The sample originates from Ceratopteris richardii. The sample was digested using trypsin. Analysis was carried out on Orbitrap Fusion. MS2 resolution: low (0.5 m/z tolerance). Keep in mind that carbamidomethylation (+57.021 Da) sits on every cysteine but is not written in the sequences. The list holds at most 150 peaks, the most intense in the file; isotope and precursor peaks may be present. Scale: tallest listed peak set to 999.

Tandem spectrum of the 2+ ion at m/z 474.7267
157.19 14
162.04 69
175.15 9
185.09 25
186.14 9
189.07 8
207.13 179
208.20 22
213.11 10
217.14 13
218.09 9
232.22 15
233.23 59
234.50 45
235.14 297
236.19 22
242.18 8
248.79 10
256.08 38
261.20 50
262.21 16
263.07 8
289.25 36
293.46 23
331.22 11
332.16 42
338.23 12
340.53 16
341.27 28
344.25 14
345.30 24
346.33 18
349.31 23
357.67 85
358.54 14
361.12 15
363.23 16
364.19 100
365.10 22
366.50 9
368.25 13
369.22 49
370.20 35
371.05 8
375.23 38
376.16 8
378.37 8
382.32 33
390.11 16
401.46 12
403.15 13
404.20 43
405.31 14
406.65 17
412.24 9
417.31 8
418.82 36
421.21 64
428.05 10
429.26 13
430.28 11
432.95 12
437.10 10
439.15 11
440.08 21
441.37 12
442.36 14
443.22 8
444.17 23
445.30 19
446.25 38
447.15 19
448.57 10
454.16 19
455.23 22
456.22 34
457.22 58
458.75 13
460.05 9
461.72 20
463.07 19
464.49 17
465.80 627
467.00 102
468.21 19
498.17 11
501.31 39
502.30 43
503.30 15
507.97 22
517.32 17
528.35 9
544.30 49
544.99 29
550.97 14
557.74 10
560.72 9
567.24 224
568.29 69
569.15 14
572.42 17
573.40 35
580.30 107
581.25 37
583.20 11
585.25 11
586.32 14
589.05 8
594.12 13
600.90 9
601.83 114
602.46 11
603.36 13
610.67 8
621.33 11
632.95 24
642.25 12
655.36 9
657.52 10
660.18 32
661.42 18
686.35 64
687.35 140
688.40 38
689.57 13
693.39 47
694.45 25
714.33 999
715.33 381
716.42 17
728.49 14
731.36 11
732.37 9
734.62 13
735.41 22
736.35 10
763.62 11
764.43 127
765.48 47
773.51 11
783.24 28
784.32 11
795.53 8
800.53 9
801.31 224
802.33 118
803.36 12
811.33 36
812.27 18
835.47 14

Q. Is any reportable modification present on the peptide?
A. No, none to report.

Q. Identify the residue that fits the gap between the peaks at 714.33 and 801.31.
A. That is a gap of 86.98, so it matches serine (S) (residue mass 87.03).

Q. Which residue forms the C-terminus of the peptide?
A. K, that is, lysine.

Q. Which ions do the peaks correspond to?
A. 289.25 = y3 +AAK | 404.20 = y4 +D | 567.24 = y5 +Y | 714.33 = y6 +F | 357.67 = y6(2+) | 801.31 = y7 +S | 235.14 = b2 +FS | 660.18 = b5 +FYD | 364.19 = b3-H2O | 207.13 = a2 | 465.80 = parent-H2O(2+) | 365.10 = b3-H2O M+1 | 405.31 = y4 M+1 | 568.29 = y5 M+1 | 715.33 = y6 M+1

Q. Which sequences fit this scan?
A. FSFYDAAK
Confidence: 99%
Alternative assignments: none close